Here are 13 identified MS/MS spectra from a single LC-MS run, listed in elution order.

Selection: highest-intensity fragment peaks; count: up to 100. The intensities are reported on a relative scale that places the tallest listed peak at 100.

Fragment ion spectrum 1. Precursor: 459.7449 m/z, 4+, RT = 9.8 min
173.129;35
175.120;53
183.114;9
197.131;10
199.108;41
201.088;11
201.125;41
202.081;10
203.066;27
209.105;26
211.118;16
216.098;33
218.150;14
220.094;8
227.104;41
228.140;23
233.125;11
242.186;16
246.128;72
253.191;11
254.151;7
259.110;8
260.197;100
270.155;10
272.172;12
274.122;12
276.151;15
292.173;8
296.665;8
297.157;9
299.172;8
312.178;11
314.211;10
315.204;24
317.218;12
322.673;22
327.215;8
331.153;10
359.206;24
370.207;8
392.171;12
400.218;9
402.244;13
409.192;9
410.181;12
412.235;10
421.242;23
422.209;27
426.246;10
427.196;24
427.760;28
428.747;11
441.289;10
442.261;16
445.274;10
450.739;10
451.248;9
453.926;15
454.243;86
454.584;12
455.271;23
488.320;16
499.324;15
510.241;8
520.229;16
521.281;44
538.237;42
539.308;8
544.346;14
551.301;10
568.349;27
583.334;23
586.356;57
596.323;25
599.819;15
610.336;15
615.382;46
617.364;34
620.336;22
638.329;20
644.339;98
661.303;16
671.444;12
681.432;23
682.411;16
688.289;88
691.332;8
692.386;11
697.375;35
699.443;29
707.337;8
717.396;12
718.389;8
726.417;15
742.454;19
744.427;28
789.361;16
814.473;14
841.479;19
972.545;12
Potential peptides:
  ARPEPSPETEGELKPAK (90%)
Peak annotations:
- y2, 218.15
- y3, 315.20
- y7, 742.45
- y9, 972.55
- y11 2+, 599.82
- y11 3+, 400.22
- b4, 454.24
- b5, 551.30
- b5 2+, 276.15
- b6, 638.33
- y2-NH3, 201.13
- b2-NH3, 211.12
- a4, 426.25
- a6, 610.34
Probable second peptide in the scan: AHGGSQPEAVQGLK (3+, m/z 460.24): b2 209.11, y2 260.20, y3 317.22, b5 410.18, b6 538.24, y5 544.35, y6 615.38, y7 744.43, y8 841.48

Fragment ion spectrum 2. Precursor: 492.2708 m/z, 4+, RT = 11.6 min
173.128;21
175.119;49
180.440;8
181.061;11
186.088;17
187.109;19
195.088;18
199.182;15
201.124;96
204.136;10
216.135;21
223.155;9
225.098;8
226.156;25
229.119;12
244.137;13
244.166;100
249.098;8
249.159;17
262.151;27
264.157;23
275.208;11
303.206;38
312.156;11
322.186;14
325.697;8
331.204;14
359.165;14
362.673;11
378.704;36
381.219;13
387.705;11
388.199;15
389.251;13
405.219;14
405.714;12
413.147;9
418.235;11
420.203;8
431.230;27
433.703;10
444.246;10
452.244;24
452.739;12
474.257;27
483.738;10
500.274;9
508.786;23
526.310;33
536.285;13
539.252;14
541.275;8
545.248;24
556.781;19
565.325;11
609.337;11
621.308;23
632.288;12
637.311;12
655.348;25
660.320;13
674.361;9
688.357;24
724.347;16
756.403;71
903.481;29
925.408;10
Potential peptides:
  GQGHKESILLSKDETVPK (90%)
Peak annotations:
- y2, 244.17
- y6, 688.36
- y8, 903.48
- y8 2+, 452.24
- y9 2+, 508.79
- y10 2+, 565.33
- b2, 186.09
- b6, 637.31
- b7 2+, 362.67
- y2-H2O, 226.16
- y9-NH3 2+, 500.27
- b3-H2O, 225.10
- LSKD internal, 444.25

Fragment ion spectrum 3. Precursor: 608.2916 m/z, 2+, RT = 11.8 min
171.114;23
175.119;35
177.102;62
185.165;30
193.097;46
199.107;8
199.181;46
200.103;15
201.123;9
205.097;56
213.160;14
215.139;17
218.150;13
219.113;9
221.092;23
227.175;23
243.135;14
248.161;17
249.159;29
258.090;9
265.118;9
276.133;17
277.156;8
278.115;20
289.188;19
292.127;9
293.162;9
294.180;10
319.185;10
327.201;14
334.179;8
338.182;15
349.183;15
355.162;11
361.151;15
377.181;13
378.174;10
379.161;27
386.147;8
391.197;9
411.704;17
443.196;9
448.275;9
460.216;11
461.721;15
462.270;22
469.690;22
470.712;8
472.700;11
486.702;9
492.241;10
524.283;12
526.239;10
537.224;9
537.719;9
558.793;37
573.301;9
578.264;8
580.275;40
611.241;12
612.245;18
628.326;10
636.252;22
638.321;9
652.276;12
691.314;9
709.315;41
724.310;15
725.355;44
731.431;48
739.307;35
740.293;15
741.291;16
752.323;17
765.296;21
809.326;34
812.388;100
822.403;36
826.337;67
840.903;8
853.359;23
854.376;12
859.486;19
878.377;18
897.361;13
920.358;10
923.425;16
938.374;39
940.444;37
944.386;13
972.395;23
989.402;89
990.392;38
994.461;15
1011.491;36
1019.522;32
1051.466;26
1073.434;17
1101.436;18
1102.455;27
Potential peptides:
  GFAQSSNSVYR (99%)
Peak annotations:
- y1, 175.12
- y2, 338.18
- y4, 524.28
- y5, 638.32
- y6, 725.36
- y7, 812.39
- y8, 940.44
- y9, 1011.49
- b2, 205.10
- b3, 276.13
- b6, 578.26
- y8-NH3, 923.43
- y8-H2O 2+, 461.72
- y9-NH3, 994.46
- a2, 177.10

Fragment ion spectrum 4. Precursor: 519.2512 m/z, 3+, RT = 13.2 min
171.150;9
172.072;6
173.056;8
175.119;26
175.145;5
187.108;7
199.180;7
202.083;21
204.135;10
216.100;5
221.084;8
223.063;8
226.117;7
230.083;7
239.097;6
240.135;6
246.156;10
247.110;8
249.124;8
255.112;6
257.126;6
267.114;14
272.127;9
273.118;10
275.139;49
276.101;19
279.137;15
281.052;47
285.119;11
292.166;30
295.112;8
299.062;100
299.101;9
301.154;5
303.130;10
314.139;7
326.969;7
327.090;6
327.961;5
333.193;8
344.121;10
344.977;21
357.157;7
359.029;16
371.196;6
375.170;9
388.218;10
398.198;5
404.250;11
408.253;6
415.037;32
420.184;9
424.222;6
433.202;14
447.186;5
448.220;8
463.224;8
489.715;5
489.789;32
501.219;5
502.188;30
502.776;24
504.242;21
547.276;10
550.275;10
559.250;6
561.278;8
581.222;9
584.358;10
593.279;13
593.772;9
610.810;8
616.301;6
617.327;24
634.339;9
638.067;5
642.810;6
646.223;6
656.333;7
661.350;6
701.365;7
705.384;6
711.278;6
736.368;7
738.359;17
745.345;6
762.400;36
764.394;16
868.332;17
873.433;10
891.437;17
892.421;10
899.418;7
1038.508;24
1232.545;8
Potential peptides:
  GDVVM(+15.99)FEGATEKEK (90%)
Peak annotations:
- y3, 404.25
- y5, 634.34
- y6, 705.38
- y7, 762.40
- y8, 891.44
- y9, 1038.51
- y10 2+, 593.28
- y11 2+, 642.81
- b2, 173.06
- b3, 272.13
- b4, 371.20
- y8-H2O, 873.43
- y10-CH4SO 2+, 561.28
- y11-CH4SO 2+, 610.81

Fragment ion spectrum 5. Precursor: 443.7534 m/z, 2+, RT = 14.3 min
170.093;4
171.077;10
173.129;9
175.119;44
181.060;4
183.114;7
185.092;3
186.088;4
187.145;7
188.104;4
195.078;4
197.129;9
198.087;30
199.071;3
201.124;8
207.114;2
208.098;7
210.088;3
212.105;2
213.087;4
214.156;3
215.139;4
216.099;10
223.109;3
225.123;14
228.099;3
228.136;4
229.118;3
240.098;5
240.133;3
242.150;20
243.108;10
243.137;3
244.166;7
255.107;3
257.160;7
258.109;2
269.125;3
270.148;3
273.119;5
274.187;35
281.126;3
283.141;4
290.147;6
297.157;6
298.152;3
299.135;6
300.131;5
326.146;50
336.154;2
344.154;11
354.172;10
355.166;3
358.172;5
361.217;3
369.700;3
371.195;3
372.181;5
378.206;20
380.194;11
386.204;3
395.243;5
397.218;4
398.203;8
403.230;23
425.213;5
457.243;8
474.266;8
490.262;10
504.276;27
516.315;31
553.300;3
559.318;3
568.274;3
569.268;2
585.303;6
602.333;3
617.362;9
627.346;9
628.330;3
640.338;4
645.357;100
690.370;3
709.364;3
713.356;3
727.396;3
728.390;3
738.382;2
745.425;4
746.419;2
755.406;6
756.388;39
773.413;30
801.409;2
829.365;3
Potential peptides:
  LQELEVR (99%)
Peak annotations:
- y1, 175.12
- y2, 274.19
- y3, 403.23
- y4, 516.32
- y5, 645.36
- y6, 773.41
- b2, 242.15
- b3, 371.20
- y2-NH3, 257.16
- y3-NH3, 386.20
- y5-H2O, 627.35
- y5-NH3, 628.33
- y6-H2O, 755.41
- y6-NH3, 756.39
- y6-H2O 2+, 378.21
- b2-NH3, 225.12
- a2, 214.16
- EV-CO internal, 201.12
- EV internal, 229.12
- QE-H2O internal, 240.10
- QE internal, 258.11
Probable second peptide in the scan: KNDVQQLTLDR (3+, m/z 443.91): y2 290.15, b3 358.17, b4 457.24, y4 504.28, b5 585.30, y5 617.36, b6 713.36, y6 745.43

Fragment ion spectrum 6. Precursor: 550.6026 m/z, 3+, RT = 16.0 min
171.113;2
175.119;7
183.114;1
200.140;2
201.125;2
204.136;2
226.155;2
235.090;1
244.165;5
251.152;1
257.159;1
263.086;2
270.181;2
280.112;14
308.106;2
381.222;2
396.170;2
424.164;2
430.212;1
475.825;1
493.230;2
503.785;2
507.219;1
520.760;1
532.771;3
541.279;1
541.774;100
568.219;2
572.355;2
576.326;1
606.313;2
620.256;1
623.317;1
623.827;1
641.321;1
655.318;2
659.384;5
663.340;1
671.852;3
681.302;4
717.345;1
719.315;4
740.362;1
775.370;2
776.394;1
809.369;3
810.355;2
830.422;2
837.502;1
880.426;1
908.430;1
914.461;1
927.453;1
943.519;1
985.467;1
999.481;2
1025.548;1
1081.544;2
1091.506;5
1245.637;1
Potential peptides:
  C(+57.02)FPGYGMNTLKHPK (90%)
Peak annotations:
- y2, 244.17
- y3, 381.22
- y7, 837.50
- y9, 1025.55
- y11, 1245.64
- y11 2+, 623.32
- y12 2+, 671.85
- b2, 308.11
- y2-H2O, 226.16
- y12-NH3 2+, 663.34
- a2, 280.11

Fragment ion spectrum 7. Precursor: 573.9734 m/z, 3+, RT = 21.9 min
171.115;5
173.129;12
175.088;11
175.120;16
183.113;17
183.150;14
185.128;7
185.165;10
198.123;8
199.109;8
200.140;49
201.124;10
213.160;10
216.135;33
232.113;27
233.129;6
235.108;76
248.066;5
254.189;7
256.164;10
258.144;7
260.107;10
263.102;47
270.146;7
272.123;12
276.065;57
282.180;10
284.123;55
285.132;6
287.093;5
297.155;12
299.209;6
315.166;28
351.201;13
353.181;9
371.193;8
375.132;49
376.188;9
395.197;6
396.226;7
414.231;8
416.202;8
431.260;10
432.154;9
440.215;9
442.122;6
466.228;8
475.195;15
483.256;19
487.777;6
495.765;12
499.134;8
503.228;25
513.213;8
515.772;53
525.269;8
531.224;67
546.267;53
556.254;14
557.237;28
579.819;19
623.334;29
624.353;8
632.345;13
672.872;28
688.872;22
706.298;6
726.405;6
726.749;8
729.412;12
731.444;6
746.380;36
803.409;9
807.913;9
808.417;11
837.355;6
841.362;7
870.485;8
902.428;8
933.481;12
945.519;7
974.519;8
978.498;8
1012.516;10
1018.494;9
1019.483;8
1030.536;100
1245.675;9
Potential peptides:
  DFIVSKPILRDC(+57.02)EK (90%)
Peak annotations:
- y7, 933.48
- y8, 1030.54
- y8 2+, 515.77
- y9 2+, 579.82
- y10, 1245.68
- y10 2+, 623.33
- y11 2+, 672.87
- y12 2+, 729.41
- b2, 263.10
- b3, 376.19
- y2-H2O, 258.14
- y8-H2O, 1012.52
- a2, 235.11

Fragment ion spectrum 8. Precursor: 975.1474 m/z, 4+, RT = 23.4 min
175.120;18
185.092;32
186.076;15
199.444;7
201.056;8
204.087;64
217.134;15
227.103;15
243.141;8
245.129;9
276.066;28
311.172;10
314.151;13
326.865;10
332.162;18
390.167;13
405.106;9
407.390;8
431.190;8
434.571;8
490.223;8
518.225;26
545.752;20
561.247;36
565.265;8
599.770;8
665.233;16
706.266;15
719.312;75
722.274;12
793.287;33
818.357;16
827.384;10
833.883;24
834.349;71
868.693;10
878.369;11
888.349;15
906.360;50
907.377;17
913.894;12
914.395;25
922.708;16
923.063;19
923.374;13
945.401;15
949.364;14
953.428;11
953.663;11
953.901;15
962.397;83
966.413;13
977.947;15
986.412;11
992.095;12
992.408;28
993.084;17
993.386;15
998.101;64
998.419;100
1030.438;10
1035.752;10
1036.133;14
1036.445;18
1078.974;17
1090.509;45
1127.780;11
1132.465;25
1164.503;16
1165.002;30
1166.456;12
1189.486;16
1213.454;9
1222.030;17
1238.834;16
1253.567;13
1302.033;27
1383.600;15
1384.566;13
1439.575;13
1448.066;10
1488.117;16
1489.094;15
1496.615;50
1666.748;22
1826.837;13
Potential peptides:
  SPFGEC(+57.02)DLPEYC(+57.02)DGNSDKC(+57.02)PTNTYKQDGTPC(+57.02)ER (99%)
Peak annotations:
- y1, 175.12
- y4, 561.25
- y6, 719.31
- y7, 834.35
- y8, 962.40
- y9, 1090.51
- y9 2+, 545.75
- y10, 1253.57
- y12 3+, 490.22
- y14, 1666.75
- y14 2+, 833.88
- y15 2+, 913.89
- y16 2+, 977.95
- y18 2+, 1078.97
- y20 2+, 1164.50
- y21 2+, 1222.03
- y22 2+, 1302.03
- y23 3+, 922.71
- y24 2+, 1448.07
- y25 2+, 1496.62
- y26 3+, 1035.75
- y30 3+, 1189.49
- b2, 185.09
- b3, 332.16
- b5, 518.23
- b7, 793.29
- b8, 906.36
- b10, 1132.47
- y24-NH3 2+, 1439.58
- y25-NH3 2+, 1488.12
- b3-H2O, 314.15
- b8-H2O, 888.35
- a8, 878.37
- PF-CO internal, 217.13
- PE internal, 227.10
- PF internal, 245.13
- C(+57.02)D internal, 276.07
- PEY internal, 390.17
- EC(+57.02)D internal, 405.11
- PFGE internal, 431.19
- y15 2+ iso1, 914.40
- y20 2+ iso1, 1165.00

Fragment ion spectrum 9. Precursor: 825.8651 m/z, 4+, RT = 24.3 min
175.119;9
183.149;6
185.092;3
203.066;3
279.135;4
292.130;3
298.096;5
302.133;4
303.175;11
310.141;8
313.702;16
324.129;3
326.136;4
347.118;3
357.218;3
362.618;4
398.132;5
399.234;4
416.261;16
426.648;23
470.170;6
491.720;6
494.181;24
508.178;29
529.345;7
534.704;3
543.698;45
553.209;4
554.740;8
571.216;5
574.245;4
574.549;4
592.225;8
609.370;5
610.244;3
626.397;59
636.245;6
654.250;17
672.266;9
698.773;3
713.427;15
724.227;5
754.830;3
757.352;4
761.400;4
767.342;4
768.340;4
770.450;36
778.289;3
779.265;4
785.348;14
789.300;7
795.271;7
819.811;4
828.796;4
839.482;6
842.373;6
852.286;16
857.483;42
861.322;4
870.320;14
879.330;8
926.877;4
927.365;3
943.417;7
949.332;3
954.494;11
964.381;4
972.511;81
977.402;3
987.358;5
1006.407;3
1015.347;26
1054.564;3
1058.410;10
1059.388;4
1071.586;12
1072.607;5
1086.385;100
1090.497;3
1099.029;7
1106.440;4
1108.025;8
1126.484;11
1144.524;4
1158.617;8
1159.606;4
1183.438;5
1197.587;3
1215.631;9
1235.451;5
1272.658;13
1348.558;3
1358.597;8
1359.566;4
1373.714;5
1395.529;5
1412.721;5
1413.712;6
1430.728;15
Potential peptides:
  HC(+57.02)HC(+57.02)EAGYAPPDC(+57.02)TTIGTGGSVDSGSPILQR (99%)
Peak annotations:
- y1, 175.12
- y2, 303.18
- y3, 416.26
- y4, 529.35
- y5, 626.40
- y5 2+, 313.70
- y6, 713.43
- y6 2+, 357.22
- y7, 770.45
- y8, 857.48
- y9, 972.51
- y10, 1071.59
- y11, 1158.62
- y12, 1215.63
- y13, 1272.66
- y14, 1373.71
- y15, 1430.73
- y22 2+, 1108.03
- b2, 298.10
- b5, 724.23
- b5 2+, 362.62
- b6, 795.27
- b6 2+, 398.13
- b7, 852.29
- b7 2+, 426.65
- b8, 1015.35
- b8 2+, 508.18
- b9, 1086.39
- b9 2+, 543.70
- b10, 1183.44
- b10 2+, 592.23
- b12, 1395.53
- b13 2+, 778.29
- b14 2+, 828.80
- b15 2+, 879.33
- b17 2+, 964.38
- y3-NH3, 399.23
- y5-NH3, 609.37
- y8-H2O, 839.48
- y9-H2O, 954.49
- y10-NH3, 1054.56
- y15-H2O, 1412.72
- y15-NH3, 1413.71
- y22-H2O 2+, 1099.03
- b15-H2O 2+, 870.32
- b21-H2O 2+, 1106.44
- a8, 987.36
- SP internal, 185.09
- DS internal, 203.07
- AGY internal, 292.13
- SVD internal, 302.13
- PPD internal, 310.14
- DSGS internal, 347.12
- PPDC(+57.02) internal, 470.17
- PPDC(+57.02)T internal, 571.22
- PPDC(+57.02)TT internal, 672.27

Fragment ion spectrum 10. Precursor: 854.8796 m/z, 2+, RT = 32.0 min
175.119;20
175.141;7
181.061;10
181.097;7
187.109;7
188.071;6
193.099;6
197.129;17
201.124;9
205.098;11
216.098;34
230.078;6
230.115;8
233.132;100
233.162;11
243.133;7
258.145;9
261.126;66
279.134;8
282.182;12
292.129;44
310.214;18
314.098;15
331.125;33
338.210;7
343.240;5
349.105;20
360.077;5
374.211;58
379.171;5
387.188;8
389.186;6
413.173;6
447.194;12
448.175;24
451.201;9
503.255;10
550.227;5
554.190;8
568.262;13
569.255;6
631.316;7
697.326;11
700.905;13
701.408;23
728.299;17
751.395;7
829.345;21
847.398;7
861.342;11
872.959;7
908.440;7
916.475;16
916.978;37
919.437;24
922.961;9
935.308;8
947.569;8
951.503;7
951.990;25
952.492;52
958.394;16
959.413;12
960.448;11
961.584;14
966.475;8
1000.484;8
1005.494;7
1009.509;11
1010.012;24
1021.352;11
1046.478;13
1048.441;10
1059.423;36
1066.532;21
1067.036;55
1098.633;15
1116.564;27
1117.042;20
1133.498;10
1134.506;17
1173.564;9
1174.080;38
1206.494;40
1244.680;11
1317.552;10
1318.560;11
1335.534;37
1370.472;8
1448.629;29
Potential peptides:
  M(+15.99)LLEFTETC(+57.02)YEEK (99%)
Peak annotations:
- y4, 568.26
- y5, 728.30
- y6, 829.35
- y7, 958.39
- y8, 1059.42
- y9, 1206.49
- y10, 1335.53
- y11, 1448.63
- b2, 261.13
- b3, 374.21
- b4, 503.26
- y2-H2O, 258.15
- y3-H2O, 387.19
- y10-H2O, 1317.55
- b2-CH4SO, 197.13
- b3-CH4SO, 310.21
- a2, 233.13
- ETC(+57.02)Y internal, 554.19
- y10-H2O iso1, 1318.56

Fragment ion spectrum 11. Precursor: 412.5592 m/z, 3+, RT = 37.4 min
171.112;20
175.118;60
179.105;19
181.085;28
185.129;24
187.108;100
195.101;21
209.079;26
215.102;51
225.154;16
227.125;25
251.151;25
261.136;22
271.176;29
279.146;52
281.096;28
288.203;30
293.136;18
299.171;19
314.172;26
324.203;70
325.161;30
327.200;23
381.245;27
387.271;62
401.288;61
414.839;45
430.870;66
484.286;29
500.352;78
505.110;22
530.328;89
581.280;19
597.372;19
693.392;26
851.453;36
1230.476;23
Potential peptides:
  DVVASAYEIIR (99%)
Peak annotations:
- y1, 175.12
- y2, 288.20
- y3, 401.29
- y4, 530.33
- y5, 693.39
- y7, 851.45
- b2, 215.10
- b3, 314.17
- y2-NH3, 271.18
- a2, 187.11

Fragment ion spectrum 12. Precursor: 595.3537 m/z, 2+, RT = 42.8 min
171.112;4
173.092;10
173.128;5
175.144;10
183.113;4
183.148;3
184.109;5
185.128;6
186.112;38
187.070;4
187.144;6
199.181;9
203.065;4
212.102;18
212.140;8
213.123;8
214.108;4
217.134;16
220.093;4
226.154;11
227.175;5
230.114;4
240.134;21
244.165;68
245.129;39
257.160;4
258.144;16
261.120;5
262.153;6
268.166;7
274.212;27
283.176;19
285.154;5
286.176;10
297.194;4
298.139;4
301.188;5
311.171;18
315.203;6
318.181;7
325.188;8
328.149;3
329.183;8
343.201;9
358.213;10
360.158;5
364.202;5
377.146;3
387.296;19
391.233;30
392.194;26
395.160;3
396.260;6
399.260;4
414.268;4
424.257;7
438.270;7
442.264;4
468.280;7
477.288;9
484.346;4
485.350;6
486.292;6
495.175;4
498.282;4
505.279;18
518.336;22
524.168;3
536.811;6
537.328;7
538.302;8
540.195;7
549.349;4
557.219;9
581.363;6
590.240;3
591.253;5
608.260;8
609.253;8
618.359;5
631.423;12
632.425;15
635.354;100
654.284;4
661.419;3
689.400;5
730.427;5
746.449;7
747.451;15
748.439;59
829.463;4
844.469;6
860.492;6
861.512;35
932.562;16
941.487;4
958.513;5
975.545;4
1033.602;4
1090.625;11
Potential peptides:
  VGTAILPFFPK (99%)
Peak annotations:
- y2, 244.17
- y3, 391.23
- y4, 538.30
- y5, 635.35
- y5 2+, 318.18
- y6, 748.44
- y7, 861.51
- y8, 932.56
- y9, 1033.60
- y10, 1090.63
- b3, 258.14
- b4, 329.18
- b5, 442.26
- y2-H2O, 226.15
- y10-H2O 2+, 536.81
- b3-H2O, 240.13
- b4-H2O, 311.17
- b5-H2O, 424.26
- a4, 301.19
- a5, 414.27
- GTA-H2O internal, 212.10
- GTA internal, 230.11
- TAI-H2O internal, 268.17
- TAI internal, 286.18
- LPF internal, 358.21
- PFF internal, 392.19
- TAIL internal, 399.26
- LPFF internal, 505.28

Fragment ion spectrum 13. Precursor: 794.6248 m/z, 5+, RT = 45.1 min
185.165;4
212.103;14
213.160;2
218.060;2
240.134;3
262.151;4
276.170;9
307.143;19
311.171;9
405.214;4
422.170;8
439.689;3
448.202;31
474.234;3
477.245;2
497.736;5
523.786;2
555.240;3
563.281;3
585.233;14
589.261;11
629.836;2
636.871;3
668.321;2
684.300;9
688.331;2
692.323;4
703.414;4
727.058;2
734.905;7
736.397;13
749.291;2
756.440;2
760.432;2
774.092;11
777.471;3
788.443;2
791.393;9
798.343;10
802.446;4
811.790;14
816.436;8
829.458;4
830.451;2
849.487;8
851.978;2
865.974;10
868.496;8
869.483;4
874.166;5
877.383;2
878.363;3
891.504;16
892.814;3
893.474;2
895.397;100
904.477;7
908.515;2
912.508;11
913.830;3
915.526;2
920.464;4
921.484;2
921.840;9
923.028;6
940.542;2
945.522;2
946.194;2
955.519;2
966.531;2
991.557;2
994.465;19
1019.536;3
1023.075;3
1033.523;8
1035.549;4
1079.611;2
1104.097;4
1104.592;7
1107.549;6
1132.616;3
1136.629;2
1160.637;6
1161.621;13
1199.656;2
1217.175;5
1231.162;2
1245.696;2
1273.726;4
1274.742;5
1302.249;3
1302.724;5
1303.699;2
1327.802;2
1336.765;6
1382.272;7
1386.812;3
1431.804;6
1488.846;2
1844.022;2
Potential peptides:
  FKESAEVIEKPPIYVLPEHILLGC(+57.02)VIVPNVYDC(+57.02)K (99%)
Peak annotations:
- y2, 307.14
- y3, 422.17
- y4, 585.23
- y5, 684.30
- y6, 798.34
- y7, 895.40
- y7 2+, 448.20
- y8, 994.47
- y8 2+, 497.74
- y9, 1107.55
- b2, 276.17
- b3, 405.21
- b5, 563.28
- b6, 692.32
- b7, 791.39
- b8, 904.48
- b9, 1033.52
- b10, 1161.62
- b11 2+, 629.84
- b13 2+, 734.91
- b14 2+, 816.44
- b15 2+, 865.97
- b16, 1844.02
- b18 2+, 1035.55
- b19 2+, 1104.10
- b19 3+, 736.40
- b20 2+, 1160.64
- b20 3+, 774.09
- b21 2+, 1217.18
- b21 3+, 811.79
- b22 2+, 1273.73
- b22 3+, 849.49
- b23 3+, 868.50
- b24 3+, 921.84
- y7-H2O, 877.38
- y7-NH3, 878.36
- y7-NH3 2+, 439.69
- b4-H2O, 474.23
- VI-CO internal, 185.17
- PN internal, 212.10
- VI internal, 213.16
- GC(+57.02) internal, 218.06
- VPN internal, 311.17
- LPEH internal, 477.25
- PNVYD internal, 589.26
- PEHILL internal, 703.41
- PNVYDC(+57.02) internal, 749.29
- b19 2+ iso1, 1104.59

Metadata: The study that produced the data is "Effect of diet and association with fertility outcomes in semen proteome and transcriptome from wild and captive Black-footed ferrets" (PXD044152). The material is from Mustela nigripes. Sample details: material: semen (pooled by diet group); method: C18 nanoLC 60 min, Orbitrap Exploris 480, data-dependent acquisition. Digestion protease: trypsin.